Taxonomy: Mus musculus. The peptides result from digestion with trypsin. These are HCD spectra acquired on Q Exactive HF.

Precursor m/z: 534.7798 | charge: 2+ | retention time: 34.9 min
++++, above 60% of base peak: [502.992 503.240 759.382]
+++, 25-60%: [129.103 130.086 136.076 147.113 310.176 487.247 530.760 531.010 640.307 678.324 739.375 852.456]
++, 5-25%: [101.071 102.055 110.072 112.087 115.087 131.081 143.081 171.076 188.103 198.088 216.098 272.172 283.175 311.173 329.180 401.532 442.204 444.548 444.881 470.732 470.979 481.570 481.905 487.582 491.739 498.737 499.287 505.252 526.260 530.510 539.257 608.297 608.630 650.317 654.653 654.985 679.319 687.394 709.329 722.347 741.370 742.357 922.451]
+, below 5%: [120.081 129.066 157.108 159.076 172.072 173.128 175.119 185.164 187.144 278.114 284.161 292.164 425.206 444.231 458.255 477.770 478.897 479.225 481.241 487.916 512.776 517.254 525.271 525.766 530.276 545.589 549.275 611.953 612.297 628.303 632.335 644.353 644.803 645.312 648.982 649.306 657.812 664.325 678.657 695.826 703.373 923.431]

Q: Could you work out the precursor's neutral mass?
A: Evaluating 2 × (m/z − 1.00728) gives 1067.545 Da.

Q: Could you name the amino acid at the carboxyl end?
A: Lysine, K.

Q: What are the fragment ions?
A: 147.113 y_1 +K, 310.176 y_2 +Y, 425.206 y_3 +D, 458.255 b_4, 644.353 b_6 +VS, 759.382 b_7 +D, 922.451 b_8 +Y, 129.103 y_1-H2O, 130.086 y_1-NH3, 292.164 y_2-H2O, 741.370 b_7-H2O, 742.357 b_7-NH3, 112.087 Imm-R-NH3, 136.076 Imm-Y

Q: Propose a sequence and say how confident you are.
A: RMGIVSDYK (0.95)

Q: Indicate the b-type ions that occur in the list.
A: b4, b6, b7 and b8.

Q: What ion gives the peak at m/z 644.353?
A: m/z 644.353 represents b_6, namely the first 6 residues (RMGIVS), charge 1+.